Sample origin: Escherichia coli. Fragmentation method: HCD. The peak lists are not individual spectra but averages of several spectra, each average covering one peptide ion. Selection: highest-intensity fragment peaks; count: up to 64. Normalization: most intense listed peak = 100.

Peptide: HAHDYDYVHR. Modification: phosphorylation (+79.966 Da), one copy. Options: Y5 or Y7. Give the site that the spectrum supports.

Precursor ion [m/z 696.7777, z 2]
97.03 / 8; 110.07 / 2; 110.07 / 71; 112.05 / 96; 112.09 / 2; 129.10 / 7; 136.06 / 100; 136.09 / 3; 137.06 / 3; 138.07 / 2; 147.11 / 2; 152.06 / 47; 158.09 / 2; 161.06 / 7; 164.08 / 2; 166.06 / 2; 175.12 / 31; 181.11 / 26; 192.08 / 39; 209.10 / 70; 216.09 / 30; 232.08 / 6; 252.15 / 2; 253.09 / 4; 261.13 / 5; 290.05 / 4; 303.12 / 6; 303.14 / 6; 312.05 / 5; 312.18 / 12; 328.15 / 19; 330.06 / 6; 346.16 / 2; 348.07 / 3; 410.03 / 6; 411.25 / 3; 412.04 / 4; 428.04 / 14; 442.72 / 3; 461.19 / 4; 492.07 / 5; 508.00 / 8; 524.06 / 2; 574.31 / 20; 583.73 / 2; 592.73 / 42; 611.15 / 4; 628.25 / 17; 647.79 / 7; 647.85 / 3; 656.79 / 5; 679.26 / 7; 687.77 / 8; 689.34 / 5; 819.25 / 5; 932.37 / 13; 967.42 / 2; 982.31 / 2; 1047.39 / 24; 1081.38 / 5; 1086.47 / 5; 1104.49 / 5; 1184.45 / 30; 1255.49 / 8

Y5 carries the modification: HAHDY[+79.9663]DYVHR. The ion evidence from y4 at 574.31, y5 at 689.34 and b6 at 819.25 matches a modified Y5 and not a modification on Y7.

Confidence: almost certain
Fragment matches:
110.07  Imm-H
112.09  Imm-R-NH3
158.09  y1-NH3
175.12  y1
181.11  a2
209.10  b2
253.09  internal HD
312.18  y2
328.15  b3-H2O
346.16  b3
411.25  y3
461.19  b4
574.31  y4
583.73  y8-H2O++
592.73  y8++
611.15  internal HDY[+79.9663]D
628.25  y9++
647.79  parent-H3PO4++
687.77  parent-H2O++
689.34  y5
819.25  b6
932.37  y6
982.31  b7
1047.39  y7
1081.38  b8
1184.45  y8
1255.49  y9